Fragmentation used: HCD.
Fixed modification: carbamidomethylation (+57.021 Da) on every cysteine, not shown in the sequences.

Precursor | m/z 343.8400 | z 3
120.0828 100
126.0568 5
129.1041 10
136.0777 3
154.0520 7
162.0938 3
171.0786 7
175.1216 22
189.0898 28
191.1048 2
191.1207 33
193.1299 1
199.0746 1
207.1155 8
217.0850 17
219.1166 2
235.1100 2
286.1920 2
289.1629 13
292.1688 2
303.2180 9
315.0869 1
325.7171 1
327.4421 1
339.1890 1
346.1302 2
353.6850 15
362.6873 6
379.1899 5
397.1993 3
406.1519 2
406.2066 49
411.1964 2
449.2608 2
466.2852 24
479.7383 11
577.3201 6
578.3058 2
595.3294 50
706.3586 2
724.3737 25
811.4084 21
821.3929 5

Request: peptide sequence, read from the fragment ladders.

The neutral mass is 1028.498 Da for the 3+ precursor at m/z 343.8400.

y ions in order from the C-terminus, measured from water plus a proton (19.018):
y1 175.1216: +156.1038 = R
y2 303.2180: +128.0964 = K
y3 466.2852: +163.0672 = Y
y4 595.3294: +129.0442 = E
y5 724.3737: +129.0443 = E
y6 811.4084: +87.0347 = S
Delta (MH+ - last y): 218.10 = tentatively A + F, order unknown

The steps fix [218.10 Da]SEEYKR, where a mass stands for residues that they leave open.

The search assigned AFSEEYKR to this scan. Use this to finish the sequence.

218.10 = AF (calculated 218.106)
Peptide mass: 1028.493 Da (calculated).

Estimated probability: 0.99
Annotation: 120.08 Imm-F, 136.08 Imm-Y, 175.12 y1, 189.09 internal-SE-CO, 191.12 a2, 199.07 internal-SE-H2O, 207.12 internal-FS-CO, 217.09 internal-SE, 219.12 b2, 235.11 internal-FS, 286.19 y2-NH3, 289.16 y4-H2O²⁺, 292.17 internal-YK, 303.22 y2, 346.13 internal-SEE, 353.69 y5-H2O²⁺, 362.69 y5²⁺, 397.20 y6-H2O²⁺, 406.21 y6²⁺, 449.26 y3-NH3, 466.29 y3, 479.74 y7²⁺, 577.32 y4-H2O, 578.31 y4-NH3, 595.33 y4, 706.36 y5-H2O, 724.37 y5, 811.41 y6